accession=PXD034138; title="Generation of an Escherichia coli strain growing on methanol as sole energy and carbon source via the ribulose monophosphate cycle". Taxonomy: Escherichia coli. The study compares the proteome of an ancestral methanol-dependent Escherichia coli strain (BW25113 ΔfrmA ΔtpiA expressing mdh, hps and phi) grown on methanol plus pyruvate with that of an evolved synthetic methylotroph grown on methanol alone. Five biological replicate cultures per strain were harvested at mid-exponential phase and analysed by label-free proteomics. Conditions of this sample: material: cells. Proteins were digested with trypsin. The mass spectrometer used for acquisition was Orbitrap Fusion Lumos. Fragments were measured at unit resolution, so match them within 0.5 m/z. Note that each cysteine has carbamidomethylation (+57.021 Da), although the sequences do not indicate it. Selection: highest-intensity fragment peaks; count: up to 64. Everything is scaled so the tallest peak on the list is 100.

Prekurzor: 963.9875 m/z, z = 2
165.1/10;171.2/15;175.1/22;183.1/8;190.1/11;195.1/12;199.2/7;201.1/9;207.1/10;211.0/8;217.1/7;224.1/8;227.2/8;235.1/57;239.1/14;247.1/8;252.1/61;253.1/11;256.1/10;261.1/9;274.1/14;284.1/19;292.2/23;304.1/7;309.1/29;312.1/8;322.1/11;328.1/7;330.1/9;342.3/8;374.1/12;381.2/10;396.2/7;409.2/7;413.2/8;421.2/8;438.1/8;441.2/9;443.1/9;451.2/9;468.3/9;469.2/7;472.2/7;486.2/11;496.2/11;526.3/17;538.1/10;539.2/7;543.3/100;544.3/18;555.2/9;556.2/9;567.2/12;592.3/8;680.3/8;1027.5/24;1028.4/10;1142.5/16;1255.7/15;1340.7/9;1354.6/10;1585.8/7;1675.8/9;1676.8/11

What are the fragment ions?
175.1 y1; 486.2 y4; 543.3 y5; 1027.5 y9; 1142.5 y10; 1255.7 y11; 1354.6 y12; 1675.8 y15; 252.1 b2; 309.1 b3; 472.2 b4; 468.3 y4-H2O; 526.3 y5-NH3; 235.1 b2-NH3; 292.2 b3-NH3; 555.2 b5-H2O; 224.1 a2; 544.3 y5 iso1; 1028.4 y9 iso1; 1676.8 y15 iso1

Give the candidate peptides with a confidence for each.
NHGYTVLDIQQDGPTIR
Match probability: 0.99
Competing matches: none in contention

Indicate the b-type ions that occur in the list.
b2, b3 and b4.

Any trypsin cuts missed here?
No missed sites.

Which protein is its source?
Putative sulfur carrier protein YedF (yedF, P0AA33), residues 56 to 72.

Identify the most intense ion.
What appears at m/z 543.3 is y5, namely the last 5 residues (GPTIR), charge 1+.